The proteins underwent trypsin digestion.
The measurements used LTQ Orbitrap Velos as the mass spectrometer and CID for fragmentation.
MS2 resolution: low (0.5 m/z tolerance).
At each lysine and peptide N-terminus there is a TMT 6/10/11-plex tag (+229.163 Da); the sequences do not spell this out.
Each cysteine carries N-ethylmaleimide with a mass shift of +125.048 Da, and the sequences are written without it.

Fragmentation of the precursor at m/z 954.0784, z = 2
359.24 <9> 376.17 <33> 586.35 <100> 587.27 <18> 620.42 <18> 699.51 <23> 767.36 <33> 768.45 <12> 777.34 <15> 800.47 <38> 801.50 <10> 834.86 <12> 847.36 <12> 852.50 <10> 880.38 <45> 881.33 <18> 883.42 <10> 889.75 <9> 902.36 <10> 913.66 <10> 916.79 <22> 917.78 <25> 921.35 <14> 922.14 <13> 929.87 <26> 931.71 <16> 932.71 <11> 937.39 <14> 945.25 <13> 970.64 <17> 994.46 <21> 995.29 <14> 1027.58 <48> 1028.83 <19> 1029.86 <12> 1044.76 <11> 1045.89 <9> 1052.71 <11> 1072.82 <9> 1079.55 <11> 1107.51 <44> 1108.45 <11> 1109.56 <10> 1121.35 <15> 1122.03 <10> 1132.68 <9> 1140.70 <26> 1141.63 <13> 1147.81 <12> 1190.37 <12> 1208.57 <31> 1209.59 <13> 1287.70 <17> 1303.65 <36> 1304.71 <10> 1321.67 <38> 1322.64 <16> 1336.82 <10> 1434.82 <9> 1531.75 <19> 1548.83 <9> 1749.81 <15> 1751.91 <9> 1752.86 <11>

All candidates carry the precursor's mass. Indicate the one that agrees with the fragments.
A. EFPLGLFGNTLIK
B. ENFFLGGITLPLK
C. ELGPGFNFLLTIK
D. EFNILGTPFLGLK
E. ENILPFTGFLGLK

(B)

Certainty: 99%
Assignments: y1 at 376.17, y3 at 586.35, y4 at 699.51, y5 at 800.47, y6 at 913.66, y7 at 970.64, y8 at 1027.58, y9 at 1140.70, y10 at 1287.70, y11 at 1434.82, y12 at 1548.83, b1 at 359.24, b4 at 767.36, b5 at 880.38, b6 at 937.39, b7 at 994.46, b8 at 1107.51, b9 at 1208.57, b10 at 1321.67, b12 at 1531.75, b10-H2O at 1303.65, a5 at 852.50, a8 at 1079.55, precursor-H2O^2 at 945.25, y3 M+1 at 587.27, b4 M+1 at 768.45, y5 M+1 at 801.50, b5 M+1 at 881.33, b7 M+1 at 995.29, b8 M+1 at 1108.45, y9 M+1 at 1141.63, b9 M+1 at 1209.59, b10-H2O M+1 at 1304.71, b10 M+1 at 1322.64